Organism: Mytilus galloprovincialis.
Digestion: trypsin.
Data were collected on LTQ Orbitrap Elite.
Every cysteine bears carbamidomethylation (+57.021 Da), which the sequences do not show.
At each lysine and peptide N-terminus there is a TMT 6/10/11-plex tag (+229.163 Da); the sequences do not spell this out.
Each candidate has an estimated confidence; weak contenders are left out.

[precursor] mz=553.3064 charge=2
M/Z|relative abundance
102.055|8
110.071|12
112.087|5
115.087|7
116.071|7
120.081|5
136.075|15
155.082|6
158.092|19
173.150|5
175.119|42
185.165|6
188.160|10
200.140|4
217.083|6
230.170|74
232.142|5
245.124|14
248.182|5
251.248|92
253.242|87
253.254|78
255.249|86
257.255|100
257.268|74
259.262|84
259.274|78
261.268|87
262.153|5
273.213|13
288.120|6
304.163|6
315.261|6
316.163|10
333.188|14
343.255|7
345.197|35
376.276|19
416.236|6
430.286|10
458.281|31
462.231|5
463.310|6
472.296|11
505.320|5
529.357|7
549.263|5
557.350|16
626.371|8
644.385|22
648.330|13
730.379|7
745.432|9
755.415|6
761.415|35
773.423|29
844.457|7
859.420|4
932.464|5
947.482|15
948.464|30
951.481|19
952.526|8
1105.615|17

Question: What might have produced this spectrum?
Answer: DLVSEASR
Posterior probability: 99%

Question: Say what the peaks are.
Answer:
175.119 y1+ +R
262.153 y2+ +S
333.188 y3+ +A
462.231 y4+ +E
549.263 y5+ +S
648.330 y6+ +V
761.415 y7+ +L
345.197 b1+ +D
458.281 b2+ +L
557.350 b3+ +V
644.385 b4+ +S
773.423 b5+ +E
844.457 b6+ +A
158.092 y1-NH3+
245.124 y2-NH3+
316.163 y3-NH3+
626.371 b4-H2O+
755.415 b5-H2O+
430.286 a2+
529.357 a3+
745.432 a5+
288.120 internal SEA
102.055 E immonium
112.087 R-NH3 immonium
230.170 whole tag

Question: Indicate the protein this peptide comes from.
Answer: Uncharacterized protein (MGAL_10B083825, A0A8B6DDY7), residues 80 to 87.

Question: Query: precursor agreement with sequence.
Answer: Computed m/z 553.3062, giving +0.4 ppm error.

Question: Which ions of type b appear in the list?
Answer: b1, b2, b3, b4, b5 and b6.